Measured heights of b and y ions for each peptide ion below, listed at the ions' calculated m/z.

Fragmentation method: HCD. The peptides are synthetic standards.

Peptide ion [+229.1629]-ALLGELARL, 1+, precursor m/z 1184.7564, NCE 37
301.207 599 b1
359.240 200 y3
414.291 829 b2
472.324 230 y4
527.375 619 b3
584.397 380 b4
658.388 90 y6
713.440 999 b5
771.472 60 y7
826.524 500 b6
897.561 390 b7
1053.662 200 b8

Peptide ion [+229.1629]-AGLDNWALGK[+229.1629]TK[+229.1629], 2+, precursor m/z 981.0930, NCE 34
301.207 280 b1
358.229 200 b2
376.276 300 y1
471.313 210 b3
477.323 250 y2
538.366 60 y6 2+
586.340 999 b4
631.405 90 y7 2+
688.427 470 y8 2+
700.383 310 b5
742.935 150 b10 2+
745.940 60 y9 2+
793.459 90 b11 2+
802.482 130 y10 2+
830.993 140 y11 2+
834.581 90 y3
886.462 220 b6
891.603 529 y4
957.499 290 b7
1004.687 290 y5
1070.583 190 b8
1075.724 300 y6
1127.605 50 b9
1261.803 100 y7
1375.846 260 y8
1484.863 40 b10
1490.873 50 y9
1585.910 30 b11
1603.957 20 y10
1660.979 40 y11

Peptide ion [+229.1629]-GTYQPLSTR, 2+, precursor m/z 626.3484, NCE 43
175.119 460 y1
276.167 80 y2
287.192 120 b1
363.199 90 y3
388.239 370 b2
551.303 579 b3
573.336 260 y5
679.361 999 b4
701.394 50 y6
776.414 40 b5
864.457 80 y7
889.498 50 b6
965.505 60 y8

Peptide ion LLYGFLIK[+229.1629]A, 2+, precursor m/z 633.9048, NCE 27
227.175 430 b2
390.239 110 b3
447.313 819 y2
520.821 300 y7 2+
560.397 999 y3
594.329 260 b5
673.481 619 y4
707.413 160 b6
820.549 270 y5
877.571 440 y6
1040.634 400 y7

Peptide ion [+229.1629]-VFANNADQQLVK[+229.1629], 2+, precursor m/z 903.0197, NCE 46
329.239 999 b1
376.276 519 y1
475.344 210 y2
476.307 629 b2
547.344 310 b3
588.428 110 y3
661.387 300 b4
716.487 20 y4
775.430 190 b5
844.545 20 y5
846.467 60 b6
961.494 220 b7
1089.553 60 b8
1217.611 10 b9

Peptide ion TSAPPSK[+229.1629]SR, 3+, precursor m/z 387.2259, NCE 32
175.119 220 y1
189.087 130 b2
262.151 40 y2
353.724 90 y4 2+
402.250 849 y5 2+
450.777 999 y6 2+
486.295 430 y7 2+
529.811 320 y8 2+
706.441 30 y4
803.494 230 y5